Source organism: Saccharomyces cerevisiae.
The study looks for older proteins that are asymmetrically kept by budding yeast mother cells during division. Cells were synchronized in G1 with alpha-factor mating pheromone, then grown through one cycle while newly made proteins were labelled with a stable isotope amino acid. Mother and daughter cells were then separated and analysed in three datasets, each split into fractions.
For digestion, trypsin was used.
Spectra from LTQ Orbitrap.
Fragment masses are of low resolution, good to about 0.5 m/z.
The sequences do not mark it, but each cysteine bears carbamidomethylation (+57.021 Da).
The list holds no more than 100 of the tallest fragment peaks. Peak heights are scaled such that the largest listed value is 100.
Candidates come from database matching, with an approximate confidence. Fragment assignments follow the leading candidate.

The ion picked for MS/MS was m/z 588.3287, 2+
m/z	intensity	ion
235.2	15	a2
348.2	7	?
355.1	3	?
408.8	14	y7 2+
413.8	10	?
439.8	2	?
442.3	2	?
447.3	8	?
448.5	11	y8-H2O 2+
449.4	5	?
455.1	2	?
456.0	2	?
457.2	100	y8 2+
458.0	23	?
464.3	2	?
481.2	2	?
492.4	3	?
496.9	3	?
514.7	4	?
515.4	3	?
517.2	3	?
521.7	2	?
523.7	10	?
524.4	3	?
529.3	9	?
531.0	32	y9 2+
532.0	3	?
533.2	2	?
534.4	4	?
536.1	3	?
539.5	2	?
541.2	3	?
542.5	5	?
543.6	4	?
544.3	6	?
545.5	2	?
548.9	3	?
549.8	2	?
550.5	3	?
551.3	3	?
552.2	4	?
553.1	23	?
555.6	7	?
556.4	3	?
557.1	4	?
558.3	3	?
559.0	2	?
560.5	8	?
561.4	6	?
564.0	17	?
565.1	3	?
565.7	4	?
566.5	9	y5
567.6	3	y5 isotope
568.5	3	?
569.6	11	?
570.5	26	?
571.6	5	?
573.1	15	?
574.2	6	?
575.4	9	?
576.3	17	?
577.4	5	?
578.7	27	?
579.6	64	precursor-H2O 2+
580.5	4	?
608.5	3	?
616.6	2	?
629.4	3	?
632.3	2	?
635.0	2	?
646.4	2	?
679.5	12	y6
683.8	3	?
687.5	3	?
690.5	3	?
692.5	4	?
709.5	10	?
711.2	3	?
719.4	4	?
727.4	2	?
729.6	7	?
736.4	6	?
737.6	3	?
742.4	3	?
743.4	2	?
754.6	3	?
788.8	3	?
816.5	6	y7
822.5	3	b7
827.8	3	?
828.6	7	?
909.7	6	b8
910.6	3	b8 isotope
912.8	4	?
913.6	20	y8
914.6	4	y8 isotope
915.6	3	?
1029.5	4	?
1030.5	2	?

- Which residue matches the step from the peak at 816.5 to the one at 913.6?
  The match is proline (P): gap 97.1, residue mass 97.1.

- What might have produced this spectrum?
  DFPHLIVSNK[Label:13C(6)] [0.95]